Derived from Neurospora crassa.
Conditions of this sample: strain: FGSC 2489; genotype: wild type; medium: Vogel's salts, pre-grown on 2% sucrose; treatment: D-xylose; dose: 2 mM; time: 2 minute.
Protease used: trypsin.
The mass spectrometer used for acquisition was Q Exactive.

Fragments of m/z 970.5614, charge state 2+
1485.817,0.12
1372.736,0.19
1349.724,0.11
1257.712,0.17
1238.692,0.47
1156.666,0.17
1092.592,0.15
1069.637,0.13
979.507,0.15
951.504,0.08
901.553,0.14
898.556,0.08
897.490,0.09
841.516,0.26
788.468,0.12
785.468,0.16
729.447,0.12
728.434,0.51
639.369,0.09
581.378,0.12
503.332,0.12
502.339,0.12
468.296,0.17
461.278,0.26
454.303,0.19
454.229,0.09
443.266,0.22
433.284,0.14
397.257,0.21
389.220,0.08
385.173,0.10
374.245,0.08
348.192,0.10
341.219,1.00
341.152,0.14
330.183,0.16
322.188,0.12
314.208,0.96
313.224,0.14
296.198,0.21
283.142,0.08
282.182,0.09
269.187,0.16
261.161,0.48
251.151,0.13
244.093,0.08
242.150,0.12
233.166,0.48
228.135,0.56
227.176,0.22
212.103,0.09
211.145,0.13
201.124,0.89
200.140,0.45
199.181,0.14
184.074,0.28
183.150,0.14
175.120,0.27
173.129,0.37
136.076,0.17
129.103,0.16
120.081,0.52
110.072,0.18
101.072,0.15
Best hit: SLLFLQPNELGFLAHLK, highly likely, 90%
PTMs: none
Elemental formula: C93H146N22O23
Theoretical neutral mass: 1939.0931 Da
Share of listed intensity explained: 40%
Bond coverage: 9 of 16
Protein: ATP-dependent RNA helicase has-1 (has-1, Q7S2N9)
Species: Neurospora crassa
Residues whose order the peaks leave open: S1-L2, L5-Q6, P7-E9, G11-F12, H15-K17
Peak assignments: 101.072 immonium Q; 110.072 immonium H; 120.081 immonium F; 129.103 y1-H2O; 173.129 a2; 201.124 b2; 296.198 b3-H2O; 314.208 b3; 322.188 int(LAH); 374.245 int(LLF); 389.220 int(FLQ); 397.257 y3; 433.284 a4; 443.266 b4-H2O; 454.229 int(PNEL); 461.278 b4; 468.296 y4; 581.378 y5; 785.468 y7; 898.556 y8; 1238.692 y11; 1349.724 y12-NH3
Probably co-isolated: NLLLLDTSVELPETLIR, charge 2, m/z 970.06; its peaks: 175.120 y1; 228.135 b2; 341.219 b3; 454.303 b4; 502.339 y4; 728.434 y6; 841.516 y7; 1156.666 y10; 1257.712 y11; 1372.736 y12; 1485.817 y13